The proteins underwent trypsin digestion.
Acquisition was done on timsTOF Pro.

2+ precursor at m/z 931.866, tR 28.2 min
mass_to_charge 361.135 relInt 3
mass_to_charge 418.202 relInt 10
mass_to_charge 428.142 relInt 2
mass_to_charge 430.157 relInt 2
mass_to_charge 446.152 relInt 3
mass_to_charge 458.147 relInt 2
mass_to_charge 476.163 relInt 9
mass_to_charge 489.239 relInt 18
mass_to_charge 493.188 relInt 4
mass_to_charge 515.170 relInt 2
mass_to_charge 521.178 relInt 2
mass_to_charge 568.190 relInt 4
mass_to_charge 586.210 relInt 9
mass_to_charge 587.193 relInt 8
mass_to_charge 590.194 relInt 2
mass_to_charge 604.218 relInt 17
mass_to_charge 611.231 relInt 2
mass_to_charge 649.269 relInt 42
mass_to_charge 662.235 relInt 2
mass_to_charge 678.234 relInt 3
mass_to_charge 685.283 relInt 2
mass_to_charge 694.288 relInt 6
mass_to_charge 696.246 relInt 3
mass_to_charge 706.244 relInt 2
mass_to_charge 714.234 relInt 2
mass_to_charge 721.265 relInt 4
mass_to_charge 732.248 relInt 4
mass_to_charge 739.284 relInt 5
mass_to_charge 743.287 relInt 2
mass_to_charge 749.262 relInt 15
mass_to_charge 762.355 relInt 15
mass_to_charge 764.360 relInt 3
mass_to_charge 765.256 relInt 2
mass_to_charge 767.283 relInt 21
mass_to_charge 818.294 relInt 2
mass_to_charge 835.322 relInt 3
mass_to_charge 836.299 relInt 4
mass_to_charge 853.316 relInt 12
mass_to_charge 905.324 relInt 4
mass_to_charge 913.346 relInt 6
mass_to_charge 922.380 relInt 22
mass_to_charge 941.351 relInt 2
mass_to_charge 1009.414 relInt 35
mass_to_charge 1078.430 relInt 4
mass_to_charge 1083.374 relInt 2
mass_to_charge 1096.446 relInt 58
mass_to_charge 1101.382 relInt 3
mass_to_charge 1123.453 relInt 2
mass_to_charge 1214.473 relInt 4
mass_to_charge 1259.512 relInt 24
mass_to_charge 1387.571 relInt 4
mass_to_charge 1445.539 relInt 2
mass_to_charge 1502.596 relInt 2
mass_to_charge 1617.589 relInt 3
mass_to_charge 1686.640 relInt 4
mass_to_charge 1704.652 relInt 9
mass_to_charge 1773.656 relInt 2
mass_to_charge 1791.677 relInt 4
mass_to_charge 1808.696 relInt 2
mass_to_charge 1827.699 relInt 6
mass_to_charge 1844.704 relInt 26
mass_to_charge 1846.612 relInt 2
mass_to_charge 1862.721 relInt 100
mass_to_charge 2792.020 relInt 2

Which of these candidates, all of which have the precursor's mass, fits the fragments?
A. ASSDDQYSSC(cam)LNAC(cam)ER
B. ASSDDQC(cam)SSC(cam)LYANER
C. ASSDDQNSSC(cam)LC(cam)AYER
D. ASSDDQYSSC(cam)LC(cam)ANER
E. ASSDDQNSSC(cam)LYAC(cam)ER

Choice D, ASSDDQYSSC(cam)LC(cam)ANER.

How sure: high
Ions assigned:
| m/z | ion |
|---|---|
| 418.20 | y3+ |
| 489.24 | y4+ |
| 649.27 | y5+ |
| 762.36 | y6+ |
| 922.38 | y7+ |
| 1009.41 | y8+ |
| 1096.45 | y9+ |
| 1259.51 | y10+ |
| 1387.57 | y11+ |
| 694.29 | y11++ |
| 1502.60 | y12+ |
| 1704.65 | y14+ |
| 1791.68 | y15+ |
| 361.14 | b4+ |
| 476.16 | b5+ |
| 604.22 | b6+ |
| 767.28 | b7+ |
| 941.35 | b9+ |
| 1101.38 | b10+ |
| 1214.47 | b11+ |
| 1445.54 | b13+ |
| 1078.43 | y9-H2O+ |
| 685.28 | y11-H2O++ |
| 743.29 | y12-NH3++ |
| 1686.64 | y14-H2O+ |
| 1773.66 | y15-H2O+ |
| 458.15 | b5-H2O+ |
| 586.21 | b6-H2O+ |
| 587.19 | b6-NH3+ |
| 749.26 | b7-H2O+ |
| 836.30 | b8-H2O+ |
| 1083.37 | b10-H2O+ |
| 739.28 | a7+ |
| 913.35 | a9+ |
| 1862.72 | parent+ |
| 446.15 | internal SDDQ |